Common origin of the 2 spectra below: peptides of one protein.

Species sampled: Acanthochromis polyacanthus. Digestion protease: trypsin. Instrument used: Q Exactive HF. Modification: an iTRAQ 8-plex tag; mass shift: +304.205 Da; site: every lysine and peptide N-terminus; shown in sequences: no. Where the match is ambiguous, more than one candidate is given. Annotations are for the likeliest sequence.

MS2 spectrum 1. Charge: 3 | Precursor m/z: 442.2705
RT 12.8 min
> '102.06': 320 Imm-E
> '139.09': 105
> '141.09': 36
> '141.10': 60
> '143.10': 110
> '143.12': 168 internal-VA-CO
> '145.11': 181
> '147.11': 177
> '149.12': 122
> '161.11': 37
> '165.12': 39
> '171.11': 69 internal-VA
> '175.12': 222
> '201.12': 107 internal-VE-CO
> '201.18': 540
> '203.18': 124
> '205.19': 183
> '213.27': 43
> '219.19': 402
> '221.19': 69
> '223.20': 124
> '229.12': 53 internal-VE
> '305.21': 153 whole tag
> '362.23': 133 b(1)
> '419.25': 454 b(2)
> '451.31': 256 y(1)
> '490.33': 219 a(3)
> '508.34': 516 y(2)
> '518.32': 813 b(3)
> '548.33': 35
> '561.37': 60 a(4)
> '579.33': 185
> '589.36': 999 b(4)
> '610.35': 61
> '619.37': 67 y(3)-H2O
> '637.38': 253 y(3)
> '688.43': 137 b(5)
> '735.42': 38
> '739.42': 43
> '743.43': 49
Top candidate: GGVAVEGK (99%)

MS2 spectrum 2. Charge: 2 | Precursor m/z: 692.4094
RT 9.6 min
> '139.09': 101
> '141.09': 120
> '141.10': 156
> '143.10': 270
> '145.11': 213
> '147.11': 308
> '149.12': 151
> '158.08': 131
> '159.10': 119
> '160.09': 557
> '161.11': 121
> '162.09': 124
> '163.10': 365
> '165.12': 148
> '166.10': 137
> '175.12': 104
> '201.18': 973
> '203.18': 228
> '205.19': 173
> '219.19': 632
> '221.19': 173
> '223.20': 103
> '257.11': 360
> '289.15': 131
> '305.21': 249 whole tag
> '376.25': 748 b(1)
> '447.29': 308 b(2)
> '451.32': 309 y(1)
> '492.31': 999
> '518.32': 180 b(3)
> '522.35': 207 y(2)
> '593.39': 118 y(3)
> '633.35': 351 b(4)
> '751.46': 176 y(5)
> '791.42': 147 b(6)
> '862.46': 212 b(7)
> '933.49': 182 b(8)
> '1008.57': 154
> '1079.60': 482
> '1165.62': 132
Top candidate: AAADSAAAK (90%)

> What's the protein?
MARCKS-like 1a (A0A3Q1HLK1).

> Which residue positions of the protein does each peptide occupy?
GGVAVEGK (8-15), AAADSAAAK (16-24).

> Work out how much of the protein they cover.
Covered: 17 of 205 residues = 8%.